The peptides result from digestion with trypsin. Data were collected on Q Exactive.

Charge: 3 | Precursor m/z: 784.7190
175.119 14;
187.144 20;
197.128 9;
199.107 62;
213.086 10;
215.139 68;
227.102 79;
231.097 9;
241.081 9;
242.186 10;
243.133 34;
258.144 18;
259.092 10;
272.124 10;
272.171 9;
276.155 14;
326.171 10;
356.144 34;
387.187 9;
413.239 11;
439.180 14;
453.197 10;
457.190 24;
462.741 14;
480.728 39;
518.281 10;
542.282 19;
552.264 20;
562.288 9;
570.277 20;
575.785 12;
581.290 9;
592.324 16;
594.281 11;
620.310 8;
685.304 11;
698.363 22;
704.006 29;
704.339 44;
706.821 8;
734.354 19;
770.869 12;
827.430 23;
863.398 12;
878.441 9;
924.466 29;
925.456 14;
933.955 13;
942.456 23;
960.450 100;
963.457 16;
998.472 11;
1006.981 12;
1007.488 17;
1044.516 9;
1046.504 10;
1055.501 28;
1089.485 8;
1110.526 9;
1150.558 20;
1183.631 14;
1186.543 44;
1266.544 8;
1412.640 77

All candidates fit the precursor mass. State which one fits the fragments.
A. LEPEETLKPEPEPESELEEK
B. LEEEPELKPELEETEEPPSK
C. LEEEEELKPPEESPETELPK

A fits best. Matches among the b and y ions: 15 for A, 2 for B and 2 for C.

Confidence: 0.98
Fragment matches:
m/z 276.155: y2
m/z 518.281: y4
m/z 734.354: y6
m/z 863.398: y7
m/z 960.450: y8
m/z 480.728: y8(2+)
m/z 1089.485: y9
m/z 1186.543: y10
m/z 1412.640: y12
m/z 706.821: y12(2+)
m/z 770.869: y13(2+)
m/z 942.456: y16(2+)
m/z 1006.981: y17(2+)
m/z 1055.501: y18(2+)
m/z 704.006: y18(3+)
m/z 243.133: b2
m/z 258.144: y2-18
m/z 387.187: y3-18
m/z 998.472: y17-17(2+)
m/z 1046.504: y18-18(2+)
m/z 215.139: a2
m/z 199.107: internal EP-28
m/z 213.086: internal ET-18
m/z 227.102: internal EP
m/z 231.097: internal ET
m/z 241.081: internal EE-18
m/z 242.186: internal LK
m/z 259.092: internal EE
m/z 356.144: internal EPE
m/z 453.197: internal PEPE
m/z 457.190: internal PEET
m/z 570.277: internal PEETL
m/z 685.304: internal PESELE
m/z 704.339: y18(3+) M+1
m/z 1007.488: y17(2+) M+1